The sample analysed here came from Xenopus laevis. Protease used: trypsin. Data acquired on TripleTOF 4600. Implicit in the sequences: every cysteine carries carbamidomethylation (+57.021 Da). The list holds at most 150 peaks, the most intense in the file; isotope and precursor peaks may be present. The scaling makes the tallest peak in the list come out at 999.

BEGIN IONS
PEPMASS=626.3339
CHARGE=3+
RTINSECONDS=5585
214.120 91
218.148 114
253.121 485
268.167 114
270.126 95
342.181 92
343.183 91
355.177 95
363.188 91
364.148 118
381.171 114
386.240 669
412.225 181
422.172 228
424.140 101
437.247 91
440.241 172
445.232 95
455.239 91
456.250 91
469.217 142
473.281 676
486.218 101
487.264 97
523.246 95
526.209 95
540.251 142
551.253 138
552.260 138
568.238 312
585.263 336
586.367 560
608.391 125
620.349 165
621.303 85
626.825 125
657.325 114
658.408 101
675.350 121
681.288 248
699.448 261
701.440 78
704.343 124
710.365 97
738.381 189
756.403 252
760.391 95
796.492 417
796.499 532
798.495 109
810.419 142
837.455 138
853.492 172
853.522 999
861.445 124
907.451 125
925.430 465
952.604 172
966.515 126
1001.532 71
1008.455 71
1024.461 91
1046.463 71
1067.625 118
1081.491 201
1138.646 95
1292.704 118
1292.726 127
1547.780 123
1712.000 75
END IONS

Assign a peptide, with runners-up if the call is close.
VNAGDQPGADVGPLISPAAK (confidence 99%)

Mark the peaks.
- b2, 214.120
- y2, 218.148
- GPL internal, 268.167
- b4, 342.181
- y4, 386.240
- y5-NH3, 456.250
- y5, 473.281
- b6-NH3, 568.238
- b6, 585.263
- y6, 586.367
- y7, 699.448
- y8, 796.492
- y9, 853.522
- y10, 952.604
- b11, 1024.461
- y11, 1067.625
- b12, 1081.491
- y12, 1138.646
- y14, 1292.726

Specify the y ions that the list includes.
y2, y4, y5, y6, y7, y8, y9, y10, y11, y12 and y14.

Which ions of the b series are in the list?
b2, b4, b6, b11 and b12.